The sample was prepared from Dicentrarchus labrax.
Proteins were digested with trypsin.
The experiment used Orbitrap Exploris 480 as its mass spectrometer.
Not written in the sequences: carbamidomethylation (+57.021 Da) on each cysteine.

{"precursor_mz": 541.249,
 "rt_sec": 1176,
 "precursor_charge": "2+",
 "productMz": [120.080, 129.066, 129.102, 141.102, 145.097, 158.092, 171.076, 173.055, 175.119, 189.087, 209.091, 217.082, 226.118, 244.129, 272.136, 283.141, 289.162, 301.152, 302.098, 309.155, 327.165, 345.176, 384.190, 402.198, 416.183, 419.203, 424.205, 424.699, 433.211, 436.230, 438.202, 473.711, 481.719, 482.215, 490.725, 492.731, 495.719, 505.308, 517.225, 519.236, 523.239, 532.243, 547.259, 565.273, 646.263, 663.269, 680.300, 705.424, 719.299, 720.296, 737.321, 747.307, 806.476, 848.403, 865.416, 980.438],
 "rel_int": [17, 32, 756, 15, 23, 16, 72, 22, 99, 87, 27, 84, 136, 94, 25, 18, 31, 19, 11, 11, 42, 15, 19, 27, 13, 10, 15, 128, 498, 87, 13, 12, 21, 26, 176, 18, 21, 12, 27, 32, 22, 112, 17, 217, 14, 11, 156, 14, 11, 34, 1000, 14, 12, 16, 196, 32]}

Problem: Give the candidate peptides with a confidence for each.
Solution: TDKGDEFNR [0.99]

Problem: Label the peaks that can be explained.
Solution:
y1: 175.119
y2: 289.162
y3: 436.230
y4: 565.273
y4^2: 283.141
y5: 680.300
y6: 737.321
y7: 865.416
y7^2: 433.211
y8: 980.438
y8^2: 490.725
b2: 217.082
b3: 345.176
b4: 402.198
b5: 517.225
b6: 646.263
y1-NH3: 158.092
y2-NH3: 272.136
y3-NH3: 419.203
y4-H2O: 547.259
y5-NH3: 663.269
y6-NH3: 720.296
y7-H2O^2: 424.205
y7-NH3^2: 424.699
y8-H2O^2: 481.719
y8-NH3^2: 482.215
b3-H2O: 327.165
b4-H2O: 384.190
a2: 189.087
prec-H2O^2: 532.243
internal GD: 173.055
internal DK: 244.129
internal DKG: 301.152
internal GDE: 302.098
imm(F): 120.080

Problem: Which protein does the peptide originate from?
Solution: Integrin beta (LOC127368572, A0A8P4KA38), residues 230 to 238.